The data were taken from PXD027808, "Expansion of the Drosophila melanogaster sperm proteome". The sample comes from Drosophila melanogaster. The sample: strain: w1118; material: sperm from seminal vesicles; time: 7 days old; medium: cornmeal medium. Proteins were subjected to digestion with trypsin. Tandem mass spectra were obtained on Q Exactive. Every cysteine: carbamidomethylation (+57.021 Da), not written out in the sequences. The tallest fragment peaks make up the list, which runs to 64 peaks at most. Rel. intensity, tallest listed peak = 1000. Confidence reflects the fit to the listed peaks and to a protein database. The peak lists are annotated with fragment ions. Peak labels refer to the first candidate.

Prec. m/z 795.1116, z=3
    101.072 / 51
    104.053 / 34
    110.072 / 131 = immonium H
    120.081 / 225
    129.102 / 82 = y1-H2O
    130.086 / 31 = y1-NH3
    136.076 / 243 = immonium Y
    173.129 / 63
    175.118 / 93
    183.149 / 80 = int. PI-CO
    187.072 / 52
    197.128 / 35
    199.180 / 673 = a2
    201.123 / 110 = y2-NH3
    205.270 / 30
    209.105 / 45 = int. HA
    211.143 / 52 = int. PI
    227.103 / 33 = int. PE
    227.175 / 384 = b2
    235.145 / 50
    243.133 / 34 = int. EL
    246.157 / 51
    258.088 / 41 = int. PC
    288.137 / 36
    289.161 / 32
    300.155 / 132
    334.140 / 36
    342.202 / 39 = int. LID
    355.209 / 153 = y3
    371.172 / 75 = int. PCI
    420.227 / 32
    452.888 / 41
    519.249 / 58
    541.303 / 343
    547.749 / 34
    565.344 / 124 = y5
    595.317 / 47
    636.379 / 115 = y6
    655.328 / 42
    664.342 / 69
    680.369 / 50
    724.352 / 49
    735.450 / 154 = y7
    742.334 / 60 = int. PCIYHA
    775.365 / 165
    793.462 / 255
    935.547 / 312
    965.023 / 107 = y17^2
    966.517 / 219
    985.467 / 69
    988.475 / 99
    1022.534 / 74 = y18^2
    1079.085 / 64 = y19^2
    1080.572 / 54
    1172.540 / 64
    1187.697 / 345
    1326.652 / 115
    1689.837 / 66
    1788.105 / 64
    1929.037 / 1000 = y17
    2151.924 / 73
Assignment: LLIDPCIYHAPELIVAPIHAK - strong, 90%
Mods: only the fixed ones
Precursor error: -0.2 ppm
Matched intensity: 52%
Backbone bonds with an ion: 7 of 20
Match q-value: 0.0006
Source protein: CIMIP2 protein CG18335 (CG18335, Q7JRP4)
Observed mass: 2382.313 Da